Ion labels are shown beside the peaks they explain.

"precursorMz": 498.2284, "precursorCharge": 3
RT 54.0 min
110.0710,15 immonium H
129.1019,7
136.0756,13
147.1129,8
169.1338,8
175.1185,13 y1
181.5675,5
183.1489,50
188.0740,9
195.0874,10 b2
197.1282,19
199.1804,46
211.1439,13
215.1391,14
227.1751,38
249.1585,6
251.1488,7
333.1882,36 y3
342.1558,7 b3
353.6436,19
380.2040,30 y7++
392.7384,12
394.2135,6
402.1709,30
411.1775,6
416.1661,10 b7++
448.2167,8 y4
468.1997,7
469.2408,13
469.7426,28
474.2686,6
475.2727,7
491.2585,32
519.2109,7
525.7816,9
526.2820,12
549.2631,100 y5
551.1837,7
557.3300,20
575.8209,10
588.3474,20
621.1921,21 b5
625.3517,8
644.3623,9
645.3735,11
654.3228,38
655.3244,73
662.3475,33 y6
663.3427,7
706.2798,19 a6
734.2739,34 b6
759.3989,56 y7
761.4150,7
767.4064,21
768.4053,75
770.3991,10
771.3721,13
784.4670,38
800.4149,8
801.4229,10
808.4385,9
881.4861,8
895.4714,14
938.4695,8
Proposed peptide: HGFC[Cysteinyl]GIPITDTGR
Confidence: 85%
Molecular formula: C62H97N19O20S2; Mass error: +2.3 ppm; Matched intensity: 31%; Bonds covered: 9 of 12; Protein: Inosine-5'-monophosphate dehydrogenase 2 (IMPDH2, P12268); Residues: 137-149; Species: Homo sapiens; Stretches of unproven order: H1-G2, C4-G5, T11-G12

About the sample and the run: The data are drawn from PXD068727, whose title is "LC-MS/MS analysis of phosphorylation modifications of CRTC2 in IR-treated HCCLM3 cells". Taxon: Homo sapiens. Recorded for this sample: strain: HCCLM3; material: cells; treatment: ionizing irradiation; extract: CRTC2 pull-down, tryptic digest. For digestion, trypsin was used. Instrument = Orbitrap Eclipse; fragmentation = HCD.